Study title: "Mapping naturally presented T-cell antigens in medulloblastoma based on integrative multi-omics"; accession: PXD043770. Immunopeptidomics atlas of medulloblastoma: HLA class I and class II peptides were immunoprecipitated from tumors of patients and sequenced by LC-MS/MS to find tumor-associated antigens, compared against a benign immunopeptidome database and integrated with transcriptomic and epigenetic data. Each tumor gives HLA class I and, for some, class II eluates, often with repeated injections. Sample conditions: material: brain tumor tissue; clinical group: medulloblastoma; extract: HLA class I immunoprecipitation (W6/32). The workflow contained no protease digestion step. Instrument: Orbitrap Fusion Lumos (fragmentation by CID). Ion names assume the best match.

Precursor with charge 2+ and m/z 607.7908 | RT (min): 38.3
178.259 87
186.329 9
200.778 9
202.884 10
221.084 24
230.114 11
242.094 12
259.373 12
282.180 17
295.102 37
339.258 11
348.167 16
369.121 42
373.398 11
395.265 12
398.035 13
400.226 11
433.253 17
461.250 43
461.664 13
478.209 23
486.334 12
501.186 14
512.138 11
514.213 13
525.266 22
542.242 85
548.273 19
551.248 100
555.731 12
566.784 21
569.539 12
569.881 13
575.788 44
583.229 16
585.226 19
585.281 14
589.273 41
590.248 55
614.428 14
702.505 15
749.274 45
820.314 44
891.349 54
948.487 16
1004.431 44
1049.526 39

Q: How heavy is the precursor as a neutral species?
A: 1213.567 Da, which is the difference m/z − 1.00728 multiplied by 2.

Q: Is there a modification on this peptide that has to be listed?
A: Yes. Reportable: oxidation on M11.

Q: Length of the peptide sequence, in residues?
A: Length: 11 residues.

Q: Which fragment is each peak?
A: 749.274 = y(6), 820.314 = y(7) +A, 891.349 = y(8) +A, 1004.431 = y(9) +L, 551.248 = y(10)^2 +P, 395.265 = b(4), 1049.526 = b(10), 525.266 = b(10)^2, 542.242 = y(10)-18^2, 575.788 = precursor-64^2, 282.180 = int. PLA

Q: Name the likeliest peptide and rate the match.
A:
  IPLAATEHDTM[Oxidation] (confidence 99%)

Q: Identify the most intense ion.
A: m/z 551.248 = y(10)^2; the last 10 residues (PLAATEHDTM), charge 2+.